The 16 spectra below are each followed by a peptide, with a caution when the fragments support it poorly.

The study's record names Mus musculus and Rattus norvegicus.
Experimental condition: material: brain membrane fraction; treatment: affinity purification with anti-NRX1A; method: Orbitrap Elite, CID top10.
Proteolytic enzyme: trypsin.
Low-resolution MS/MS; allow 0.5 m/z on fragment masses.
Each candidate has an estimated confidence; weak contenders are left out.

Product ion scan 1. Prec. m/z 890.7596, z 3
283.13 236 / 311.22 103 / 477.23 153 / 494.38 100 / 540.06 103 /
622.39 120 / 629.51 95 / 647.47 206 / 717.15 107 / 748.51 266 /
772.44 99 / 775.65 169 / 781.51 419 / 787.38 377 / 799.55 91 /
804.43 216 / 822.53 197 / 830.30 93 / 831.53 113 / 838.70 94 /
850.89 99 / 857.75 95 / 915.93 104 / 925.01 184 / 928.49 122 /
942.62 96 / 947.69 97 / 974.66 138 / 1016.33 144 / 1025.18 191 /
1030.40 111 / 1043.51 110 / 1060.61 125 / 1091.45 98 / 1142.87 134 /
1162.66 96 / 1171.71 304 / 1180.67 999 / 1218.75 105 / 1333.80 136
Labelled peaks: no assignments
Candidates: not identified

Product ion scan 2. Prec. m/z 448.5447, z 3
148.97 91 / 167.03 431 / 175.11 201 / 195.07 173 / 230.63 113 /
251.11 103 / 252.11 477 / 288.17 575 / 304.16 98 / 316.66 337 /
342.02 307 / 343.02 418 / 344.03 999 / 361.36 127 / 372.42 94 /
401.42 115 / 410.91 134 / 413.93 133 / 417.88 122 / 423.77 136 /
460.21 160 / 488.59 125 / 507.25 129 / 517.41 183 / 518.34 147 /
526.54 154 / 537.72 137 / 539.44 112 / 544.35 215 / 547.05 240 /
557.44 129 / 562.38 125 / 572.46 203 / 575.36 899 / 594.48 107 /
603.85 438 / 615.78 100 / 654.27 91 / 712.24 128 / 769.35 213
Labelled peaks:
175.11 → y1
304.16 → y2
460.21 → y3
230.63 → y3^2
288.17 → y4^2
547.05 → y9^2
195.07 → b1
252.11 → b2
654.27 → b6
769.35 → b7
167.03 → a1
575.36 → y4 or y10^2
Candidates:
#1 (cam)-HGPPAHDDRER: long shot
#2 HGPPAHDD(cam)RER: long shot
#3 HGPPAH(cam)DDRER: long shot

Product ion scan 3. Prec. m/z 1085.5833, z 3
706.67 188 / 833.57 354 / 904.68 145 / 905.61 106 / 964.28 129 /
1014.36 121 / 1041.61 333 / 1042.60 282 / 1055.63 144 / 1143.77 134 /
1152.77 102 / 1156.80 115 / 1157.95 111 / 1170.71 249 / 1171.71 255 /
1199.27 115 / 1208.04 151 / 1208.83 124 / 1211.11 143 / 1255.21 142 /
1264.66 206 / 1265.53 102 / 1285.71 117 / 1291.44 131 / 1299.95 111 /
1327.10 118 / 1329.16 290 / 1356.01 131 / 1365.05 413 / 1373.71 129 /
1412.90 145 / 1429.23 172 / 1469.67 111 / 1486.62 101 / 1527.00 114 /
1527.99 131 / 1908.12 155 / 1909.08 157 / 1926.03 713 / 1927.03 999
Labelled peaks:
833.57 → y9
904.68 → y10
1041.61 → y11
1170.71 → y12
706.67 → y14^2
1527.00 → y15
1927.03 → y19
964.28 → y19^2
1208.04 → y23^2
1264.66 → y24^2
1329.16 → y25^2
1211.11 → b22^2
1152.77 → y12-18
1255.21 → y24-18^2
905.61 → y10 iso1
1527.99 → y15 iso1
Candidates:
#1 VNALQAELTEKESSLIDLKEHASSLASAGLK isolated at M+2: toss-up
#2 VN(deam)ALQAELTEKESSLIDLKEHASSLASAGLK isolated at M+1: long shot
#3 VNALQ(deam)AELTEKESSLIDLKEHASSLASAGLK isolated at M+1: long shot

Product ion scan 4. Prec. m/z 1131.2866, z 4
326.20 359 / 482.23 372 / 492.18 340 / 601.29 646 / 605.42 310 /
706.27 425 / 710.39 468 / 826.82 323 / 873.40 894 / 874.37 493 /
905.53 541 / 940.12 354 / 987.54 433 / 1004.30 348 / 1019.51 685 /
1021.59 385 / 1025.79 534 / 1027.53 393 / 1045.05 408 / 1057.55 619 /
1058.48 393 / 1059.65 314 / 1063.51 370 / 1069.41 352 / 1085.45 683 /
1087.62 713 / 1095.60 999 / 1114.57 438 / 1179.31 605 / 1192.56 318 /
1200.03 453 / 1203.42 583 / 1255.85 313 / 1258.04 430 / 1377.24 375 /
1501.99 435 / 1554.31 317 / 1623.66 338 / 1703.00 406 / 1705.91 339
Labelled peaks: no assignments
Candidates: none found

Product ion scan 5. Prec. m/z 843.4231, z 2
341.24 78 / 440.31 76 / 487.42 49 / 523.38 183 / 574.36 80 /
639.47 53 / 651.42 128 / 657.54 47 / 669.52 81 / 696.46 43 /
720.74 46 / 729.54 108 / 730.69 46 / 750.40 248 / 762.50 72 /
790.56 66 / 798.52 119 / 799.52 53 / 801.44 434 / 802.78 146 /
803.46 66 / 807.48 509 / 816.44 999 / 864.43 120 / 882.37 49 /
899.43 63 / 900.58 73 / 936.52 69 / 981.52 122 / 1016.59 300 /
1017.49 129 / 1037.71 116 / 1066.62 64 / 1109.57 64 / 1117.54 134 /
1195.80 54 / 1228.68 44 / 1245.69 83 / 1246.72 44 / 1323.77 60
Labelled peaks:
487.42 → y4
574.36 → y5
790.56 → y7
1016.59 → y9
1117.54 → y10
1245.69 → y11
729.54 → y13^2
341.24 → b3
440.31 → b4
669.52 → b6
1228.68 → y11-17
651.42 → b6-18
1017.49 → y9 iso1
1246.72 → y11 iso1
Candidates:
#1 NILVQTPESESPQSR isolated at M+1: likely
#2 NILVQ(deam)TPESESPQSR: long shot

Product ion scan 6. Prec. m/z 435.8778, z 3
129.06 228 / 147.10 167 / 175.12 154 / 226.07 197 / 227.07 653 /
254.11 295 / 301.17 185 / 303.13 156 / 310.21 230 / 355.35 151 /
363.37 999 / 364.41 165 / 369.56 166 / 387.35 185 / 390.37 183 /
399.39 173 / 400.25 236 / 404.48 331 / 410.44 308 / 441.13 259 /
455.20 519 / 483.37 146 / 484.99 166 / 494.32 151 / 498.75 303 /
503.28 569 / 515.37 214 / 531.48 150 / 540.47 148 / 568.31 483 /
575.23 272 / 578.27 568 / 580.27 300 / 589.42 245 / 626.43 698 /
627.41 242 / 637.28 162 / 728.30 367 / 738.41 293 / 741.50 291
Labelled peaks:
147.10 → y1
310.21 → y2
441.13 → y3
578.27 → y4
738.41 → y5
369.56 → y5^2
503.28 → y8^2
301.17 → b2
455.20 → b4
568.31 → b5
728.30 → b6
498.75 → b8^2
580.27 → b9^2
129.06 → y1-18
Candidates:
#1 (cam)-SRPGLC(cam)HMYK: likely

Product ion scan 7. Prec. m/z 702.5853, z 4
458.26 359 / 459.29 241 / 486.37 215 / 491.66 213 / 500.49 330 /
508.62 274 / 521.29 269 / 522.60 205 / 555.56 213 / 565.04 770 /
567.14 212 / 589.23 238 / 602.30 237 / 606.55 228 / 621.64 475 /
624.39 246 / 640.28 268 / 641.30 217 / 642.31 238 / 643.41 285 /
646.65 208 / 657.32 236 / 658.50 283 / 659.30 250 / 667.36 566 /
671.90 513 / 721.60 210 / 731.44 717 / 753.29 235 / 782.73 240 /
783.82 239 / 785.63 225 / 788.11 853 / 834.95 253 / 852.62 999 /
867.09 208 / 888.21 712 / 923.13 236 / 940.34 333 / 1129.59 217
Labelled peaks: no assignments
Candidates: none found

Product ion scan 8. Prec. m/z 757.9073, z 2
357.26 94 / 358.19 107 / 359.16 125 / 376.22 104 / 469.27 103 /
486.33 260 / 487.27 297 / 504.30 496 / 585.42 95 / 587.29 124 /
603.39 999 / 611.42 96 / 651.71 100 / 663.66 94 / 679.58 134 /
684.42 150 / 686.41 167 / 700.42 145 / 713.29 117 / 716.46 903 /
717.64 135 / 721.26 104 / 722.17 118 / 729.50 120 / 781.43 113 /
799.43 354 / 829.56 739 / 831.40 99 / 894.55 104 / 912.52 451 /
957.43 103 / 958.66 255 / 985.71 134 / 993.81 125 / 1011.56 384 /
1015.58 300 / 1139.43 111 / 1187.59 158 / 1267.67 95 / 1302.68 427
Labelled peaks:
376.22 → y3
504.30 → y4
603.39 → y5
716.46 → y6
829.56 → y7
958.66 → y8
1015.58 → y9
1187.59 → y10
1302.68 → y11
686.41 → b6
799.43 → b7
912.52 → b8
1011.56 → b9
1267.67 → b11
486.33 → y4-18
487.27 → y4-17
781.43 → b7-18
894.55 → b8-18
359.16 → y3-17 or y6^2
585.42 → y5-18 or y10-18^2
717.64 → y6 iso1
Candidates:
#1 VLDD(cam)GELLVQQTK: toss-up
#2 VLD(cam)DGELLVQQTK: long shot

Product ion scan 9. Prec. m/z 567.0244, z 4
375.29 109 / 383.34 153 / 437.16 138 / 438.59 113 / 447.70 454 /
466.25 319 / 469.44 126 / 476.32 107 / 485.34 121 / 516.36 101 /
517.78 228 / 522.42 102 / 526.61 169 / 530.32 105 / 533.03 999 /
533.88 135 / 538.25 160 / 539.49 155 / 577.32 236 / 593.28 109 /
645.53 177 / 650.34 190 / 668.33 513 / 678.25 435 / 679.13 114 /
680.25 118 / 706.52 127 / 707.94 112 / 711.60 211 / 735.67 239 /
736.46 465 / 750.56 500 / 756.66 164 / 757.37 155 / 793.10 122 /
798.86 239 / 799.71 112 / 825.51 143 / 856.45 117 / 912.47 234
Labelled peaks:
680.25 → y5
645.53 → y11^2
750.56 → y13^2
798.86 → y14^2
533.03 → y14^3
668.33 → b6
383.34 → b7^2
707.94 → b13^2
736.46 → b14^2
650.34 → b6-18
793.10 → b15^2 or y6
Candidates:
#1 LSHNSEPPLDRPAGLEDC(cam)TR isolated at M+1: very likely
Taxon: Mus musculus; Residues the ladder does not order: L1-E6, P8-L9, D10-A13, E16-R20

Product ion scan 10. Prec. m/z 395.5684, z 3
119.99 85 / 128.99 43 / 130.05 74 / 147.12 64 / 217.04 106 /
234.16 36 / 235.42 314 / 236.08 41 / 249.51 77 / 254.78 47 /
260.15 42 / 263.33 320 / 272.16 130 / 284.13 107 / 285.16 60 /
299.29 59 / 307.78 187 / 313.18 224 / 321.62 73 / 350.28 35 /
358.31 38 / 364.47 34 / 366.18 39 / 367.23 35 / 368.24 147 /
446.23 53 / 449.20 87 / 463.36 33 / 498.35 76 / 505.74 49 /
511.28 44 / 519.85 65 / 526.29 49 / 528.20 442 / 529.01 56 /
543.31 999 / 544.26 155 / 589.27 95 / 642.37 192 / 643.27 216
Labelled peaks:
147.12 → y1
260.15 → y2
446.23 → y3
358.31 → b3
463.36 → b8^2
519.85 → b9^2
130.05 → y1-17
263.33 → b5-18^2
272.16 → b5^2 or y4^2
543.31 → y4 or b5
642.37 → y5 or b6
Candidates:
#1 (cam)-RGSGKVPWLK: toss-up
#2 RGSGK(cam)VPWLK: long shot

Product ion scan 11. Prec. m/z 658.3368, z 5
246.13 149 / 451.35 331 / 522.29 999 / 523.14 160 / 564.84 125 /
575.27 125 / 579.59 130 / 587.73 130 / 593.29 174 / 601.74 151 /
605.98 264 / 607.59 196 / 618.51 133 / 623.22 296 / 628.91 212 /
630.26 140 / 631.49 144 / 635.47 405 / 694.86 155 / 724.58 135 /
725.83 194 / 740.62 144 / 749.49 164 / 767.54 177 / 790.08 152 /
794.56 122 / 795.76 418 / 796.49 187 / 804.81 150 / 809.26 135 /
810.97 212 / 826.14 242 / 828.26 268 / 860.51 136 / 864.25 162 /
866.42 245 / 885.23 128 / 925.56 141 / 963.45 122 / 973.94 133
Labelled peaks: no assignments
Candidates: unassigned

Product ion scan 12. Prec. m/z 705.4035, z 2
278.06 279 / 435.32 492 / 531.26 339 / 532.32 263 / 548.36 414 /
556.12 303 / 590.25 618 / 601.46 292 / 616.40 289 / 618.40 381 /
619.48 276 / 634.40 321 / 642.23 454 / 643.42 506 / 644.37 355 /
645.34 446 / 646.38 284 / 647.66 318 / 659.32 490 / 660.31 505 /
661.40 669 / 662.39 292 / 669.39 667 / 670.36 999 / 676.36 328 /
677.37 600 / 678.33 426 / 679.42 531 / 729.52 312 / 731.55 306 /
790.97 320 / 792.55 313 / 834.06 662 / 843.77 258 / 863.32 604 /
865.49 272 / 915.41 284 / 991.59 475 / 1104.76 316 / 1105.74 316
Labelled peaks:
435.32 → y3
548.36 → y4
679.42 → y5
792.55 → y6
991.59 → y8
1104.76 → y9
618.40 → b5
731.55 → b6
601.46 → b5-17
278.06 → a2
Candidates:
#1 (cam)-TFLQALMLLFR: toss-up

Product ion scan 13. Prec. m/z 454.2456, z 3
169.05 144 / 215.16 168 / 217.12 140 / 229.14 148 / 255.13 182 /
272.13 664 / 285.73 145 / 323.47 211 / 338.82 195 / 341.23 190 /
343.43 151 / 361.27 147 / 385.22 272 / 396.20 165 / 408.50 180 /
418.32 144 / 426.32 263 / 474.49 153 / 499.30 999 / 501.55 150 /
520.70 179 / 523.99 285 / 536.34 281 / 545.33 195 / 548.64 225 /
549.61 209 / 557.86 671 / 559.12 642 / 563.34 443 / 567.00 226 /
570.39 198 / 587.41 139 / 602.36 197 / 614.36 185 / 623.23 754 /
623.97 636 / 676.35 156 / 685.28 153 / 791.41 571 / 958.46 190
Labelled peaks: no assignments
Candidates: none found

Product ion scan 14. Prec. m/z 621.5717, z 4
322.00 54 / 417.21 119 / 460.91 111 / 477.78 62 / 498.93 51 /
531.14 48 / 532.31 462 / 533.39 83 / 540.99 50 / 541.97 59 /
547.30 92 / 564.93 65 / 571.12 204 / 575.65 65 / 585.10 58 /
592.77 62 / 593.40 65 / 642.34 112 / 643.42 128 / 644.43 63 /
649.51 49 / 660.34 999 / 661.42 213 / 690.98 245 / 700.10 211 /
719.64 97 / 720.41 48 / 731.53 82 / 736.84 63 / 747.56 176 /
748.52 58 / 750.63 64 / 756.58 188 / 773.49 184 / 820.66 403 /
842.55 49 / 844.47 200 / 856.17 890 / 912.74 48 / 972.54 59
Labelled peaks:
532.31 → y4
660.34 → y5
773.49 → y6
844.47 → y7
972.54 → y8
592.77 → b10^2
649.51 → b11^2
700.10 → b12^2
756.58 → b13^2
820.66 → b14^2
856.17 → b15^2
571.12 → b15^3
912.74 → b16^2
642.34 → y5-18
643.42 → y5-17
690.98 → b12-18^2
747.56 → b13-18^2
417.21 → y3 or b4-18
533.39 → y4 iso1
644.43 → y5-17 iso1
661.42 → y5 iso1
Candidates:
#1 VSHE(-h2o)ENQHLQLTIQALQDELR: long shot
#2 VSHEE(-h2o)NQHLQLTIQALQDELR: long shot
#3 VS(-h2o)HEENQHLQLTIQALQDELR: long shot

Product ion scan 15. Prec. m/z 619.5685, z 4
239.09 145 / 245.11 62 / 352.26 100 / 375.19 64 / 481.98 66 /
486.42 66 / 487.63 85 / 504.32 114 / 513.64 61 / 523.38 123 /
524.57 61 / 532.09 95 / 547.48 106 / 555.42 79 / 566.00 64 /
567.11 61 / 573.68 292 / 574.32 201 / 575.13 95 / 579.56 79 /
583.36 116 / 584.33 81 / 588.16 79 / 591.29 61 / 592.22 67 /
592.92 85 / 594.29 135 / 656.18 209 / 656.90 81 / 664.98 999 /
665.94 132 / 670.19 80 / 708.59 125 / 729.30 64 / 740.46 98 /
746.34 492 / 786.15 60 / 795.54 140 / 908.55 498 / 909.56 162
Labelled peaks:
664.98 → y11^2
481.98 → y12^3
670.19 → y17^3
708.59 → y18^3
746.34 → y19^3
239.09 → b2
352.26 → b3
573.68 → b10^2
Candidates:
#1 THLDRPLVVDPQENRNNNTNK isolated at M+1: likely

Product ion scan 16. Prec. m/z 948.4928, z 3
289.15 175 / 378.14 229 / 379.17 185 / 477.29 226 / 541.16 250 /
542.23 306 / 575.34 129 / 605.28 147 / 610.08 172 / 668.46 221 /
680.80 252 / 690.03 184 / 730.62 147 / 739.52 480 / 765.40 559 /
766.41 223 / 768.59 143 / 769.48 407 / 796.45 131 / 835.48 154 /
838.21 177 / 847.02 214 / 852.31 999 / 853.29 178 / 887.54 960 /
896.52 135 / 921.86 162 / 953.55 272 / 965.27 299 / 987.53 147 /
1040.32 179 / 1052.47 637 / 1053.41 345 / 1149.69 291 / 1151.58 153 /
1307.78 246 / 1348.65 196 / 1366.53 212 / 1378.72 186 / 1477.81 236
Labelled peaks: no assignments
Candidates: unknown